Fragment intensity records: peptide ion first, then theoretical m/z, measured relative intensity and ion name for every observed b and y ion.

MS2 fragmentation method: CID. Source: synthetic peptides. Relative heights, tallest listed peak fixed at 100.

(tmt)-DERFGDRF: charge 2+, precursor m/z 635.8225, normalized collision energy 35
322.19	24 "y2+"
345.20	29 "b1+"
399.21	5 "y6++"
417.72	1 "b5++"
463.73	31 "y7++"
474.24	8 "b2+"
475.23	18 "b6++"
494.24	2 "y4+"
553.28	100 "b7++"
630.34	2 "b3+"
641.30	1 "y5+"
797.41	3 "y6+"
834.43	1 "b5+"
926.45	13 "y7+"
949.46	27 "b6+"

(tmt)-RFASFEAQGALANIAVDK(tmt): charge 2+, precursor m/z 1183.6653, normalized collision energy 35
376.28	55 "y1+"
386.27	3 "b1+"
491.30	18 "y2+"
533.34	1 "b2+"
590.37	13 "y3+"
604.38	4 "b3+"
612.32	4 "b9++"
647.84	6 "b10++"
661.41	25 "y4+"
691.41	3 "b4+"
704.38	5 "b11++"
739.90	6 "b12++"
774.49	11 "y5+"
796.92	17 "b13++"
838.48	8 "b5+"
853.46	9 "b14++"
888.54	28 "y6+"
938.52	9 "b16++"
959.57	21 "y7+"
967.52	45 "b6+"
996.03	76 "b17++"
1038.56	10 "b7+"
1072.66	14 "y8+"
1143.69	8 "y9+"
1166.62	12 "b8+"
1200.71	15 "y10+"
1223.64	7 "b9+"
1294.67	15 "b10+"
1328.77	4 "y11+"
1399.81	34 "y12+"
1407.76	17 "b11+"
1478.80	16 "b12+"
1528.85	4 "y13+"
1592.84	15 "b13+"
1675.92	3 "y14+"
1705.92	15 "b14+"
1762.95	4 "y15+"
1776.96	13 "b15+"
1833.99	3 "y16+"
1876.03	18 "b16+"
1981.06	5 "y17+"
1991.05	100 "b17+"

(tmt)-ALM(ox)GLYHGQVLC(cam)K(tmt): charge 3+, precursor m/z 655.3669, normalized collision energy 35
376.28	29 "y1+"
516.28	36 "b7++"
536.31	100 "y2+"
544.79	43 "b8++"
561.33	7 "b3+"
608.82	79 "b9++"
617.33	21 "y8++"
618.35	14 "b4+"
658.36	14 "b10++"
714.90	43 "b11++"
731.43	14 "b5+"
748.46	36 "y4+"
794.91	14 "b12++"
876.52	14 "y5+"
894.50	50 "b6+"
933.54	43 "y6+"

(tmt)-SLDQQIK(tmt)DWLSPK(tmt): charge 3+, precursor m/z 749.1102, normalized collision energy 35
317.20	4 "b1+"
376.28	14 "y1+"
430.29	3 "b2+"
473.33	46 "y2+"
545.31	51 "b3+"
560.36	29 "y3+"
636.39	21 "b7++"
666.41	7 "y7++"
673.44	20 "y4+"
693.90	100 "b8++"
722.95	7 "y8++"
786.98	24 "y9++"
801.43	7 "b5+"
843.48	40 "b10++"
851.01	54 "y10++"
859.52	47 "y5+"
887.00	18 "b11++"
908.52	8 "y11++"
914.51	4 "b6+"
965.06	7 "y12++"
974.55	9 "y6+"
1331.81	2 "y7+"
1386.80	3 "b8+"
1685.96	2 "b10+"
1772.99	1 "b11+"

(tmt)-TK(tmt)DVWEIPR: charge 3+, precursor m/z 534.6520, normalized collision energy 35
175.12	5 "y1+"
272.17	4 "y2+"
331.22	2 "b1+"
344.74	2 "b2++"
385.26	28 "y3+"
402.26	100 "b3++"
451.79	15 "b4++"
514.30	5 "y4+"
544.83	11 "b5++"
609.35	62 "b6++"
636.37	5 "y8++"
665.89	34 "b7++"
700.38	10 "y5+"
714.42	10 "b8++"
799.45	37 "y6+"
803.50	1 "b3+"
914.47	2 "y7+"

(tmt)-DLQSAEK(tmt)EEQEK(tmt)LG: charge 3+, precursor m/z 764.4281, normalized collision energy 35
273.69	4 "y3++"
345.20	35 "b1+"
458.28	15 "b2+"
546.38	35 "y3+"
586.34	25 "b3+"
615.86	23 "b7++"
673.37	13 "b4+"
675.42	15 "y4+"
680.38	55 "b8++"
709.92	77 "y8++"
744.41	31 "b5+"
774.44	8 "y9++"
803.48	29 "y5+"
808.93	32 "b10++"
809.96	27 "y10++"
853.47	33 "y11++"
873.45	100 "b6+"
917.50	13 "y12++"
932.53	25 "y6+"
974.04	80 "y13++"
1052.08	3 "b12++"
1061.57	21 "y7+"
1230.71	2 "b7+"
1359.75	3 "b8+"
1418.83	2 "y8+"
1488.79	3 "b9+"
1547.87	1 "y9+"
1616.85	1 "b10+"
1745.90	1 "b11+"